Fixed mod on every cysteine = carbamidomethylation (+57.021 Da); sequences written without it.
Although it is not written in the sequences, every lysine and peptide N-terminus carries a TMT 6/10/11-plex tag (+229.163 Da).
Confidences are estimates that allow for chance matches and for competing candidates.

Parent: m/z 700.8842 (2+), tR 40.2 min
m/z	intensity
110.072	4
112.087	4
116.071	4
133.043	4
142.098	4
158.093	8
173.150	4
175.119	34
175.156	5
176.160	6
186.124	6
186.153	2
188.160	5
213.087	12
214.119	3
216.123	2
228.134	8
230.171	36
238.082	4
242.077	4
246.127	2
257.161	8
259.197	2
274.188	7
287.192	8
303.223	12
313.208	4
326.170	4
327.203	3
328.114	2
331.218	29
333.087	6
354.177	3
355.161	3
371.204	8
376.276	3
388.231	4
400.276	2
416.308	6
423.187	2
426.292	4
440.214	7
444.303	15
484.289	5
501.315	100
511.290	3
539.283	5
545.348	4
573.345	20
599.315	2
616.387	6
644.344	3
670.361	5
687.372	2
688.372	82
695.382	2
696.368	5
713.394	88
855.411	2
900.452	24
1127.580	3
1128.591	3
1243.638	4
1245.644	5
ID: TLEDPDLNVR, very high, 99%
Modifications: only the fixed ones | Formula: C57[13C]4H102N15[15N]O21 | Calculated monoisotopic mass: 1399.7510 Da | Precursor error: +2.0 ppm | Intensity explained: 84% | Bonds covered: 8 of 9 | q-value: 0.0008 | Observed mass: 1399.754 Da | Stretches of unproven order: P5-D6
Fragment annotation:
m/z 501.32: y4
m/z 713.39: y6
m/z 688.37: b4
m/z 230.17: tag ion
m/z 175.12: y1
m/z 331.22: b1
m/z 900.45: b6
m/z 573.35: b3
m/z 444.30: b2
m/z 213.09: int(DP)
m/z 303.22: a1
m/z 228.13: int(LN)
m/z 257.16: y2-NH3
m/z 371.20: y3-NH3
m/z 158.09: y1-NH3
m/z 440.21: int(PDLN)
m/z 274.19: y2
m/z 416.31: a2
m/z 186.12: int(NV-CO)
m/z 539.28: int(PDLNV)
m/z 670.36: b4-H2O
m/z 484.29: y4-NH3
m/z 696.37: y6-NH3
m/z 326.17: int(PDL)
m/z 388.23: y3
m/z 545.35: a3
m/z 112.09: imm R-NH3
m/z 426.29: b2-H2O
m/z 214.12: int(NV)
m/z 1128.59: b8 isotope
m/z 327.20: int(LNV)
m/z 1127.58: b8
m/z 599.32: y5-NH3
m/z 328.11: int(DPD)
m/z 695.38: y6-H2O

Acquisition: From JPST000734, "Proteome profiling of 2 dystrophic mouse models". Sample species: Mus musculus. Peptides were produced with trypsin as the protease. Fragmentation was carried out by HCD, with Q Exactive as the instrument.